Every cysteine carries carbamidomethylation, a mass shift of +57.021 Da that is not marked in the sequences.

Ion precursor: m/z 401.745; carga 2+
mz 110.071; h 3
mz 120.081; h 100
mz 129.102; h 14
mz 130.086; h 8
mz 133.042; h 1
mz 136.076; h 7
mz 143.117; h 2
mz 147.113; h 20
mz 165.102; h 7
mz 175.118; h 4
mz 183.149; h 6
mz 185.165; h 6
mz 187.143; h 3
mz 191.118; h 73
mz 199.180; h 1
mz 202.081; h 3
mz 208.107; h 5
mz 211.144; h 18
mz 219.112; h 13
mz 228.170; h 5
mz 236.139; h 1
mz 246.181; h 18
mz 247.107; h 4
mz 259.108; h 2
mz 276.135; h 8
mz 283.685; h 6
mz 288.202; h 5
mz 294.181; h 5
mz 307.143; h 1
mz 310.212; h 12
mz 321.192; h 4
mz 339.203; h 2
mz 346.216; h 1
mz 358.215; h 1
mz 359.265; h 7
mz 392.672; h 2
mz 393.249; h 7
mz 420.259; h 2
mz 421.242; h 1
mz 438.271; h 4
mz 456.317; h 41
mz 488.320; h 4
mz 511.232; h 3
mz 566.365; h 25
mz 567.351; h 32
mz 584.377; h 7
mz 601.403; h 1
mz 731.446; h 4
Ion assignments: {"y1": 147.11, "y2": 246.18, "y3": 359.27, "y4": 456.32, "y5": 584.38, "y6": 731.45, "b2": 219.11, "y1-H2O": 129.10, "y1-NH3": 130.09, "y2-H2O": 228.17, "y5-NH3": 567.35, "a2": 191.12, "int. PL-CO": 183.15, "int. PL": 211.14, "int. FQ": 276.14, "int. PLV": 310.21, "int. QPL": 339.20, "int. QPLV": 438.27, "immonium F": 120.08}
Candidate peptides:
1. AFQPLVK (prob. 0.99)
Modified residues: none
Calculated mass: 801.4749 Da
Explained intensity: 77%
Backbone bonds with an ion: 6 of 6
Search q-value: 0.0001
Observed mass: 801.475 Da
Residues the ladder does not order: none

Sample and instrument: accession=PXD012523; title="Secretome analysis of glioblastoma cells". Biological source: Homo sapiens. Enzymatic digestion was performed using trypsin. MS/MS on Q Exactive, fragmentation by HCD.